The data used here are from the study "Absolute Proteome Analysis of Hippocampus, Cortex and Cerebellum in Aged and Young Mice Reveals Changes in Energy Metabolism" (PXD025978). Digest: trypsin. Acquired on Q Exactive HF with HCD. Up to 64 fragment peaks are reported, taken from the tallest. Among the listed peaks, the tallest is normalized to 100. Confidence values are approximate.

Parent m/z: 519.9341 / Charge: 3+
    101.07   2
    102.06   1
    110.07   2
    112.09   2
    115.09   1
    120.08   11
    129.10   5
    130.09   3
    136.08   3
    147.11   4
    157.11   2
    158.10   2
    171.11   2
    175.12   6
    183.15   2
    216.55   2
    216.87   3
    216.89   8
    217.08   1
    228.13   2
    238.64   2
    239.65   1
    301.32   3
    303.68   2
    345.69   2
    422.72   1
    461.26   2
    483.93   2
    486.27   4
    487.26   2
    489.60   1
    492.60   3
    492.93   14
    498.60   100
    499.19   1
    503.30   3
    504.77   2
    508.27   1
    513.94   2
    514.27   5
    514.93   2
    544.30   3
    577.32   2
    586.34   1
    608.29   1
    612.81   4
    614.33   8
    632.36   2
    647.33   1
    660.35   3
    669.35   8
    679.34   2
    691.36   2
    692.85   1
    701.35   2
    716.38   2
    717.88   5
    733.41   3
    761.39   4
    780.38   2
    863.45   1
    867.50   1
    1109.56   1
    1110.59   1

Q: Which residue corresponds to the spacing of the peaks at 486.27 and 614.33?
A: Peak-to-peak difference 128.06; matches glutamine (Q), residue mass 128.06.

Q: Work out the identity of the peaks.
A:
| m/z | ion |
|---|---|
| 175.12 | y1 +R |
| 239.65 | y3^2 +FR |
| 701.35 | y11^2 |
| 486.27 | b4 |
| 614.33 | b5 +Q |
| 761.39 | b6 +F |
| 157.11 | y1-H2O |
| 461.26 | y3-NH3 |
| 608.29 | y4-NH3 |
| 632.36 | y5-CH4SO |
| 679.34 | y5-NH3 |
| 733.41 | y6-CH4SO |
| 780.38 | y6-NH3 |
| 669.35 | y11-CH4SO^2 |
| 422.72 | b7-H2O^2 |
| 498.60 | precursor-CH4SO^3 |
| 101.07 | imm(Q) |
| 102.06 | imm(E) |
| 112.09 | imm(R-NH3) |
| 120.08 | imm(F) |

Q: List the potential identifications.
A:
  RISEQFTAM(+15.99)FRR (99%)

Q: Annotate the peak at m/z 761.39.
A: The signal at m/z 761.39 is annotated b6: the first 6 residues (RISEQF), charge 1+.